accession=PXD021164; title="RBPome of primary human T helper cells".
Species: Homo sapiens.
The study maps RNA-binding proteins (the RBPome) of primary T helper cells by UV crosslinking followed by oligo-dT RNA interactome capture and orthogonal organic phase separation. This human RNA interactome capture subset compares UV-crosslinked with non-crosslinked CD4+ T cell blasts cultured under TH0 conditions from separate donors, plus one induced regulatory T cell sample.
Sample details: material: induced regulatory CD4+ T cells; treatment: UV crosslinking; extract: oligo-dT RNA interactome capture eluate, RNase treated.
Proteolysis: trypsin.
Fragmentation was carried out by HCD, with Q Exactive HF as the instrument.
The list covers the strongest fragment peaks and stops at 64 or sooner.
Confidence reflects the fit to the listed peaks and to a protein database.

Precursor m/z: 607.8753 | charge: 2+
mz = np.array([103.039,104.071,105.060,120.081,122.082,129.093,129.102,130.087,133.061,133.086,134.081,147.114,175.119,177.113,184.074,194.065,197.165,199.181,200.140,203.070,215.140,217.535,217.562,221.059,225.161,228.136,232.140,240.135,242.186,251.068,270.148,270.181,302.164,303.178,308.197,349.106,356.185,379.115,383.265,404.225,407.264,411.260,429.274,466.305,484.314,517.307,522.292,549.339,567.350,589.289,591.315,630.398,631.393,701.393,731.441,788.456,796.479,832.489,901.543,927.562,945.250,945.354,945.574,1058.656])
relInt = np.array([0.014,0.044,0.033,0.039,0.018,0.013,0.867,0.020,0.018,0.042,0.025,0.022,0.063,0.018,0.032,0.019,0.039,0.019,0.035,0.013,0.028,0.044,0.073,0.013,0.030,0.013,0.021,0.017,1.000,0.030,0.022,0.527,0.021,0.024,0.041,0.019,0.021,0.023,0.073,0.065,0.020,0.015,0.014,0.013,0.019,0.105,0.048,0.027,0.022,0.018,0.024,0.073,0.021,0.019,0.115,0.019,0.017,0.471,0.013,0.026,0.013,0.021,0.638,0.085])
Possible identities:
  [Carbamidomethyl]-VLITTLITAGR [medium]
Measured neutral mass: 1213.736 Da
Fragment ions:
175.119  y_1
232.140  y_2
303.178  y_3
404.225  y_4
517.307  y_5
630.398  y_6
731.441  y_7
832.489  y_8
945.574  y_9
1058.656  y_10
270.181  b_2
383.265  b_3
484.314  b_4
927.562  y_9-H2O
466.305  b_4-H2O
567.350  b_5-H2O
129.102  a_1
242.186  a_2
215.140  int(IT)
429.274  int(LITT)